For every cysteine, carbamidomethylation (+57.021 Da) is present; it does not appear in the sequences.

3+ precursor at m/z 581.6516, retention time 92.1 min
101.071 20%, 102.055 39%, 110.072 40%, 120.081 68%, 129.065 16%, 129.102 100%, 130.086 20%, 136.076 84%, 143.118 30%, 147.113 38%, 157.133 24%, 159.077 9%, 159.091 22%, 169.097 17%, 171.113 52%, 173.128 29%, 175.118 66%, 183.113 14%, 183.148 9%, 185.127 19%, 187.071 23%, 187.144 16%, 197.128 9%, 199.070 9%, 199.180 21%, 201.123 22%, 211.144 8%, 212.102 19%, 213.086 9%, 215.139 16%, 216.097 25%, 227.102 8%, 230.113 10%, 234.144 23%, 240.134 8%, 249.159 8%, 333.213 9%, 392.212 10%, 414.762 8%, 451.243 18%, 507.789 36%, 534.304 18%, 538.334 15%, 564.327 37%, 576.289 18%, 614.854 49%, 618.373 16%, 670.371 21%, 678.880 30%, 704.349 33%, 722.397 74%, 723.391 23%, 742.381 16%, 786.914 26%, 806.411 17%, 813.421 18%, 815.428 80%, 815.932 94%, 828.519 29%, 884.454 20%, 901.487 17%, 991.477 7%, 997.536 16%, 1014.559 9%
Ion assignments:
101.071	imm. Q
102.055	imm. E
143.118	a2
171.113	b2
175.118	y1
451.243	y8^2
507.789	y9^2
564.327	y10^2
614.854	y11^2
670.371	y5-H2O
678.880	y12^2
722.397	y13^2
742.381	y6-NH3
786.914	y14^2
806.411	y15-H2O^2
813.421	y7-NH3
815.428	y15^2
815.932	y15^2 isotope
884.454	y8-NH3
901.487	y8
997.536	y9-NH3
1014.559	y9
Best match: LGESQTLLAAAVERER
Est. probability: 99%
Modified residues: none
Chemical formula: C73H127N23O26
Mass error: +0.4 ppm
Backbone bonds with an ion: 9 of 15
Residues the ladder does not order: A9-E15

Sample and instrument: The sample derives from Homo sapiens. Peptides were generated by digestion with trypsin. Note that fragmentation was by HCD.